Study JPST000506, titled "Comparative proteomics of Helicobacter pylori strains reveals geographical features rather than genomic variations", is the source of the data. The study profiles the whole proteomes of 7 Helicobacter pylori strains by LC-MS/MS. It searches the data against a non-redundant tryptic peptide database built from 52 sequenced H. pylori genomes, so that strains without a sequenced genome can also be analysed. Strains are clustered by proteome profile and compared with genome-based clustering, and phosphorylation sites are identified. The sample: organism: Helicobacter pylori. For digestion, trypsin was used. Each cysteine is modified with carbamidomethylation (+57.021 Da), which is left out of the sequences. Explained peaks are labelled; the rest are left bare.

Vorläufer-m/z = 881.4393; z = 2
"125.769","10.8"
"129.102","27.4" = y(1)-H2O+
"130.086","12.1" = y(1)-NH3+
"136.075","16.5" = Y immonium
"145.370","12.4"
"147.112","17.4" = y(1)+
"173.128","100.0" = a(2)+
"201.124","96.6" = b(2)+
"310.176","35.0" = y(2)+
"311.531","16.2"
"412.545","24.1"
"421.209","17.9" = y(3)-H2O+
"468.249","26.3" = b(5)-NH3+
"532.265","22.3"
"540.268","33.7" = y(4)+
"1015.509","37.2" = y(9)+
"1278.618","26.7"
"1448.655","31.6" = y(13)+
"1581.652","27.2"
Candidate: SLIGNFDGTGFLTEYK - fairly confident
PTMs: none | Error: +1.1 ppm | Cleavages seen: 6 of 15 | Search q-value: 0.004 | From protein: Uncharacterized protein (Q9R7I2) | Measured neutral mass: 1760.864 Da | Cleavage: one end was not made by the enzyme | Order not shown by the fragments: S1-L2, G4-D7, G8-L12, T13-E14